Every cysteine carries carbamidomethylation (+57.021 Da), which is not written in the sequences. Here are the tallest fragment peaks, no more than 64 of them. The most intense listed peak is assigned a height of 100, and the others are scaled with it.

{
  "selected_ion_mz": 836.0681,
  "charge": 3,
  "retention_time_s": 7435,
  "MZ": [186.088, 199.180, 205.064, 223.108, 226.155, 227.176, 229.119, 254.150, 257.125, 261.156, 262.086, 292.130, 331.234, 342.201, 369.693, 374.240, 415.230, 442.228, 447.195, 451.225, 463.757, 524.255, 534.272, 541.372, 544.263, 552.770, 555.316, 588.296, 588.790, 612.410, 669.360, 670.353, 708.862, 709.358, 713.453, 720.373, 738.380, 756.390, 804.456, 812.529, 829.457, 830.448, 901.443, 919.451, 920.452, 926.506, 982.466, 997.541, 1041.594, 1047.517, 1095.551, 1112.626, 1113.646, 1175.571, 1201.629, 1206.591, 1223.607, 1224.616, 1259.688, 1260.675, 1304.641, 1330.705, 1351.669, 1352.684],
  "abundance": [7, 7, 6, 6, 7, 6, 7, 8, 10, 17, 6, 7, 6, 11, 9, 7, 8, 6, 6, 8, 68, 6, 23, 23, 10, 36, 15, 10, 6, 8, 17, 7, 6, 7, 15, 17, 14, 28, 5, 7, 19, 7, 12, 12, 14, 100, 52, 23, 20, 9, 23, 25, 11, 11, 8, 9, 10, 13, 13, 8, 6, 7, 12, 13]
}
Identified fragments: 829.457 is y8; 415.230 is y8^2+; 926.506 is y9 +P; 463.757 is y9^2+; 997.541 is y10 +A; 1201.629 is y12 +GF; 227.176 is b2 +IL; 199.180 is a2; 262.086 is internal-GM[Oxidation]G
Match: ILESACGPCIGM[Oxidation]GFAPPTNGVSVR [uncertain, 60%] / other [uncertain, 40%]
Precursor neutral mass: 2505.182 Da
Probable co-eluting peptide: IDLAM[Oxidation]ANDVTAPLAIK [z=2] - 229.119 is b2; 331.234 is y3; 342.201 is b3; 541.372 is y5; 612.410 is y6; 713.453 is y7; 812.529 is y8; 1041.594 is y10; 1112.626 is y11; 1330.705 is y13

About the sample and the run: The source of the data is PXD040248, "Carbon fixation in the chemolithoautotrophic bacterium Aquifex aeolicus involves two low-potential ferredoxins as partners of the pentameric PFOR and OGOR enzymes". Source organism: Aquifex aeolicus. Digestion: trypsin. The instrument was Q Exactive, and the fragmentation method was HCD.